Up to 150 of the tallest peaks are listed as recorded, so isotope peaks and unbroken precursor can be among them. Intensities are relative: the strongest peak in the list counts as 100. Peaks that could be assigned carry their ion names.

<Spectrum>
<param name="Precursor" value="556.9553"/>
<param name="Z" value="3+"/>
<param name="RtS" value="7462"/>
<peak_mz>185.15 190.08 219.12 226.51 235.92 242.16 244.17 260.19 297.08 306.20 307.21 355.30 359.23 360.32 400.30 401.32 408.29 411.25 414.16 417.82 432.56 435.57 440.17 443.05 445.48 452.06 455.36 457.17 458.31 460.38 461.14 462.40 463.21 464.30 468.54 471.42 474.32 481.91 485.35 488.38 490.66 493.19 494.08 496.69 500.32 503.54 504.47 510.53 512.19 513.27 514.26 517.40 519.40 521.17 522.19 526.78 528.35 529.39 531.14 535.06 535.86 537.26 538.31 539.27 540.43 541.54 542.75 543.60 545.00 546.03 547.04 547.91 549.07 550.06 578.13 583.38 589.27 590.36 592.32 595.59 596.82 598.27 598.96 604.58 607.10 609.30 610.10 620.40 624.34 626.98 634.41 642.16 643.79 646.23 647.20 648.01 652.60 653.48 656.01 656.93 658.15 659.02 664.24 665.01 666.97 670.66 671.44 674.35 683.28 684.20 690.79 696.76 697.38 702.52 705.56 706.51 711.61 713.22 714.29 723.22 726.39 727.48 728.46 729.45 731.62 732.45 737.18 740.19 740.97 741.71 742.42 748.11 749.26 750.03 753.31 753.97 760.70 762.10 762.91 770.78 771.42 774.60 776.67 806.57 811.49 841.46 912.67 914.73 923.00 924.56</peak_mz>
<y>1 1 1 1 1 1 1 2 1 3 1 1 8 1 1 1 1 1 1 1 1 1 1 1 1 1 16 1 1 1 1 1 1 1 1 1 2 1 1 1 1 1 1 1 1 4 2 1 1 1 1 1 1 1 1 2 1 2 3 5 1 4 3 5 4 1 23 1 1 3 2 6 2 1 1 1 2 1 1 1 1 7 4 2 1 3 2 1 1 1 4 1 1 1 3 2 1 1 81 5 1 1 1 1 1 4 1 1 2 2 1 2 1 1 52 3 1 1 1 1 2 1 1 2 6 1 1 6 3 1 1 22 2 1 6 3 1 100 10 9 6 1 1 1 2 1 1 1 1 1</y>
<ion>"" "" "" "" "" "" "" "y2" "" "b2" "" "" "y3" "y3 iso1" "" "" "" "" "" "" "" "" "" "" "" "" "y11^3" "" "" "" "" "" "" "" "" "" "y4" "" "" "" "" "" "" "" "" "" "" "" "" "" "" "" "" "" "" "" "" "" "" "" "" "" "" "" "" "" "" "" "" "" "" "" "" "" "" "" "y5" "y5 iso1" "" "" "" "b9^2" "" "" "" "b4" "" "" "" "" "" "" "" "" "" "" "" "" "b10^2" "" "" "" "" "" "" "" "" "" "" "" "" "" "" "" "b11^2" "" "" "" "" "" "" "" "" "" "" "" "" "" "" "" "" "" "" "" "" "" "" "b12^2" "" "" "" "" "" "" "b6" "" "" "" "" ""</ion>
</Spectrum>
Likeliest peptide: (carb)-FDRFMALRDDVLK
Confidence: leaning
Precursor neutral mass: 1667.844 Da

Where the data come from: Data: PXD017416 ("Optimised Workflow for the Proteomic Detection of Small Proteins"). Sample from Bacillus subtilis subsp. subtilis str. 168. Experimental condition: strain: 168 trp+; material: cells; extract: Lys-C digest; method: LTQ Orbitrap Elite, CID. The method of fragmentation was CID. The fragment scans are low resolution (about ±0.5 m/z).